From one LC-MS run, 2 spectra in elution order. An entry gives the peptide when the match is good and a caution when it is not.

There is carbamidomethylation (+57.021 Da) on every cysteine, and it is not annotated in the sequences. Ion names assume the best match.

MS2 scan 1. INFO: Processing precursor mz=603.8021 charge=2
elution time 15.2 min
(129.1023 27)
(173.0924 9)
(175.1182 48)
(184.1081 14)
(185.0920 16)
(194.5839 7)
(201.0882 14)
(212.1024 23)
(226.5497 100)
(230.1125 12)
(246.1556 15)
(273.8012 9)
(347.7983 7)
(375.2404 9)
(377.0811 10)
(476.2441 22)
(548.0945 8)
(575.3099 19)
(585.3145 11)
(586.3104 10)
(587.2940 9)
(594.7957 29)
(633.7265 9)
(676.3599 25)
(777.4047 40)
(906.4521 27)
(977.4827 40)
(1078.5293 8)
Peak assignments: 175.12 is y1, 977.48 is y9, 777.40 is y7, 594.80 is prec-H2O²⁺, 906.45 is y8, 676.36 is y6, 212.10 is b2-H2O, 476.24 is y4, 575.31 is y5, 246.16 is y2, 201.09 is AE internal, 230.11 is b2, 173.09 is TA internal, 1078.53 is y10
Possible peptides:
  QTAETTVSE(+14.02)AR 90%
Precursor mass error: +0.7 ppm; Explained intensity: 57%

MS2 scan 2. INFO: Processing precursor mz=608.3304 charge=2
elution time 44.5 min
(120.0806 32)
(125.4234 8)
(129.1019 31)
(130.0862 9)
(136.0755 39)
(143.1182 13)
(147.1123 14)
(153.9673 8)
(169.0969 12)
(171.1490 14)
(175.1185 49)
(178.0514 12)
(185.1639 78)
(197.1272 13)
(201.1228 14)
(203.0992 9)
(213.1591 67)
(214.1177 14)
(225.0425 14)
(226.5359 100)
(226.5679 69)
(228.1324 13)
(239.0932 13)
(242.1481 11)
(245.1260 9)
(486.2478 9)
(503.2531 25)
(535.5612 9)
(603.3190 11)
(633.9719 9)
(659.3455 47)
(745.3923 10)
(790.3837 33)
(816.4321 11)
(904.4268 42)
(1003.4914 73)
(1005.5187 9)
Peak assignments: -
Possible peptides: no confident match

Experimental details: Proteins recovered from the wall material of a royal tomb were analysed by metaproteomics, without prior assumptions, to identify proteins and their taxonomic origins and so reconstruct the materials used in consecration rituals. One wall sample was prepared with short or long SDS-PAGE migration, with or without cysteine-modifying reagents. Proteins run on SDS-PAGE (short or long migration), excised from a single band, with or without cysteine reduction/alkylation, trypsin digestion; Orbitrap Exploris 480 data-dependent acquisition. Sample details: material: tomb wall material. Digestion enzyme: trypsin. Which instrument and fragmentation? Orbitrap Exploris 480 and HCD.